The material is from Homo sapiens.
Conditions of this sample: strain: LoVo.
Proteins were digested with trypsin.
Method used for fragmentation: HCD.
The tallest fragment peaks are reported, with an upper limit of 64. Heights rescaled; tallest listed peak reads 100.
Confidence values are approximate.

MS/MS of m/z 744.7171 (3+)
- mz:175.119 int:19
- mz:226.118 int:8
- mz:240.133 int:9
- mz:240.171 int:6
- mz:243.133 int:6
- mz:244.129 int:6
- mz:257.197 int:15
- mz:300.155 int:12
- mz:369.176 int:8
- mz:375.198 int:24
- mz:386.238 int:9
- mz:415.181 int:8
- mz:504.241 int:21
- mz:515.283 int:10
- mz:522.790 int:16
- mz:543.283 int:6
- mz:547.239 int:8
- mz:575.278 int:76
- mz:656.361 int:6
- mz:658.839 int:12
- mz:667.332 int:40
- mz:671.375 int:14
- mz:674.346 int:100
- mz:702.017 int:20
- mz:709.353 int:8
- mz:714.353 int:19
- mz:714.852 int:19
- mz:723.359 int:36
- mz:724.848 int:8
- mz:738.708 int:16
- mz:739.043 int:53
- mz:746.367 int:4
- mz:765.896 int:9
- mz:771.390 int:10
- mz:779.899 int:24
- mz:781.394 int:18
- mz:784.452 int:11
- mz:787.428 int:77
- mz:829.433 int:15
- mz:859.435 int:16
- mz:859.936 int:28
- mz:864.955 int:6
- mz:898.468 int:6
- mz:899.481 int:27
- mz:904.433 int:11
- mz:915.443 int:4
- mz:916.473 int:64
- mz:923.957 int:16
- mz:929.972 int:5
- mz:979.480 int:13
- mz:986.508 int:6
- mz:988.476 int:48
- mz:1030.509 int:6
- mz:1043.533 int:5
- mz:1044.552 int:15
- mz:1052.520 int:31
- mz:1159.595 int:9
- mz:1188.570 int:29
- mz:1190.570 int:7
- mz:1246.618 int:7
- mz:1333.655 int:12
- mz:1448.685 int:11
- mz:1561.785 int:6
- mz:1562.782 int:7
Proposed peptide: KKEEGVIDSSDKEIVAEAER
Confidence: secure, 99%
Modifications: none
Formula: C93H158N26O37
Calculated mass: 2231.1281 Da
Cleavages seen: 17 of 19
Species: Homo sapiens
Neutral mass: 2231.129 Da
Stretches of unproven order: G5-V6, A18-E19
Fragment annotation: y(1)+ at 175.119; b(2)-NH3+ at 240.171; int. EI at 243.133; int. DK at 244.129; b(2)+ at 257.197; int. VAE at 300.155; y(3)+ at 375.198; b(3)+ at 386.238; int. EEGV at 415.181; y(4)+ at 504.241; b(4)+ at 515.283; y(9)++ at 522.790; y(5)+ at 575.278; b(12)++ at 658.839; y(12)++ at 667.332; b(6)+ at 671.375; y(6)+ at 674.346; y(19)+++ at 702.017; b(13)-H2O++ at 714.353; b(13)-NH3++ at 714.852; b(13)++ at 723.359; y(13)++ at 724.848; prec-H2O+++ at 738.708; prec-NH3+++ at 739.043; b(14)-NH3++ at 771.390; b(14)++ at 779.899; y(14)++ at 781.394; b(7)+ at 784.452; y(7)+ at 787.428; b(15)++ at 829.433; y(16)++ at 859.435; y(16)++ isotope at 859.936; b(16)++ at 864.955; y(8)-H2O+ at 898.468; b(8)+ at 899.481; y(17)-NH3++ at 915.443; y(8)+ at 916.473; y(17)++ at 923.957; y(18)-H2O++ at 979.480; b(9)+ at 986.508; y(18)++ at 988.476; y(19)-H2O++ at 1043.533; y(19)++ at 1052.520; y(10)+ at 1159.595; b(11)+ at 1188.570; y(11)+ at 1246.618; y(12)+ at 1333.655; y(13)+ at 1448.685; y(14)+ at 1561.785; y(14)+ isotope at 1562.782